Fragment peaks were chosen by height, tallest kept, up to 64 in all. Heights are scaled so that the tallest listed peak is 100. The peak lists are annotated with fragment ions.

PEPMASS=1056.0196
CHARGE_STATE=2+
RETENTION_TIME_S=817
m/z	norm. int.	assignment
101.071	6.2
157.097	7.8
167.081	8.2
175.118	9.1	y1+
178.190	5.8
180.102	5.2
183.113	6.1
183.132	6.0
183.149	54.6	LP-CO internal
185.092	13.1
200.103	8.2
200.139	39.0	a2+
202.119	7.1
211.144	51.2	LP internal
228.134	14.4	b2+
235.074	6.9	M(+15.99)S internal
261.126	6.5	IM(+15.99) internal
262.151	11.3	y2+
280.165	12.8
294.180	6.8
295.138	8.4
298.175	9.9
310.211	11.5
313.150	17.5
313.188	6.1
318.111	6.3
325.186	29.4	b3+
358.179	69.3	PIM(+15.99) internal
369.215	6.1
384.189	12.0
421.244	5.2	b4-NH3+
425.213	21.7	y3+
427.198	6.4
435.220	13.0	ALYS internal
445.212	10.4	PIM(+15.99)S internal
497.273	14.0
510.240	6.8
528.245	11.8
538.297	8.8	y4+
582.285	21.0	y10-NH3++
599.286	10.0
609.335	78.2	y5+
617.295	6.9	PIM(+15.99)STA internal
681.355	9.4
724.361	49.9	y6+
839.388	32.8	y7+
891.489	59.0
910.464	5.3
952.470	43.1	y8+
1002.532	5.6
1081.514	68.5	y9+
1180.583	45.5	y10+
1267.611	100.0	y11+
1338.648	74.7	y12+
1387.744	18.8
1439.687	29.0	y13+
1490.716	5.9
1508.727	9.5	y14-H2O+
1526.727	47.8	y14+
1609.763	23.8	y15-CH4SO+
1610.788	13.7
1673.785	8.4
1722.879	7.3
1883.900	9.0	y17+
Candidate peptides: {"NLPIM(+15.99)STASVEIDDALYSR": "almost certain, 99%"}
PTMs: oxidation on M5; Calculated monoisotopic mass: 2110.0252 Da; Precursor error: -0.3 ppm; Backbone bonds with an ion: 16 of 18; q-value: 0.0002; Residues the ladder does not order: N1-L2, I4-M5

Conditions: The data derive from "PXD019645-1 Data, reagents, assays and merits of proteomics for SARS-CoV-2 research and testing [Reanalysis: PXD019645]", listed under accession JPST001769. The data also served to build spectral libraries for DIA and PRM assays of SARS-CoV-2 proteins. The protein sample was treated with trypsin for digestion. The peptides were measured on Orbitrap Fusion Lumos.